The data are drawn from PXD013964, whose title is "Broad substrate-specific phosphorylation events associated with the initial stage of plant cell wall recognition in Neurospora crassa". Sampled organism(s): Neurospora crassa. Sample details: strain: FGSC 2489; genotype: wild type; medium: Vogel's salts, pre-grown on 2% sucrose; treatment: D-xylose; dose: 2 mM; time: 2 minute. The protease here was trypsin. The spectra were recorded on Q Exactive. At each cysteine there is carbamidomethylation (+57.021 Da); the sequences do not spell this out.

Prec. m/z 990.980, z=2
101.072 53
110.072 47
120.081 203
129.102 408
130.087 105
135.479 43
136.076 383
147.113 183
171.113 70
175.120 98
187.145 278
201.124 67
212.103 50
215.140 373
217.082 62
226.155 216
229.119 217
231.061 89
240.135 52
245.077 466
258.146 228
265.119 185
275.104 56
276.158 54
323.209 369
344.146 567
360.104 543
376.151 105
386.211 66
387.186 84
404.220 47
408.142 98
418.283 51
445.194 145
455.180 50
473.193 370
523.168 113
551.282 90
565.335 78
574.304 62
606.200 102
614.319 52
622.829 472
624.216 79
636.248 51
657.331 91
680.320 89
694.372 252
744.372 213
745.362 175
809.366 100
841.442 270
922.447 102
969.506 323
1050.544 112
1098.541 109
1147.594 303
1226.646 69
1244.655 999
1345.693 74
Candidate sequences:
1) IDDEYTPPKIEEFQEK	very high
Formula: C89H133N19O32
Calculated mass: 1979.9364 Da
Share of listed intensity explained: 76%
Bonds covered: 14 of 15
Protein's organism: Neurospora crassa
Residues the ladder does not order: I1-D2
Peak assignments:
101.072  immonium Q
120.081  immonium F
129.102  y1-18
130.087  y1-17
136.076  immonium Y
147.113  y1
201.124  a2
217.082  int DE-28
226.155  int PK
229.119  b2
231.061  int DD
245.077  int DE
258.146  y2-18
265.119  int YT
276.158  y2
323.209  int PPK
344.146  b3
360.104  int DDE
386.211  y3-18
387.186  y3-17
404.220  y3
408.142  int DEY
445.194  a4
455.180  b4-18
473.193  b4
523.168  int DDEY
551.282  y4
565.335  int PPKIE
574.304  y9^2
614.319  y10-17^2
622.829  y10^2
636.248  b5
680.320  y5
694.372  int PPKIEE
809.366  y6
922.447  y7
1050.544  y8
1147.594  y9
1226.646  y10-18
1244.655  y10
1345.693  y11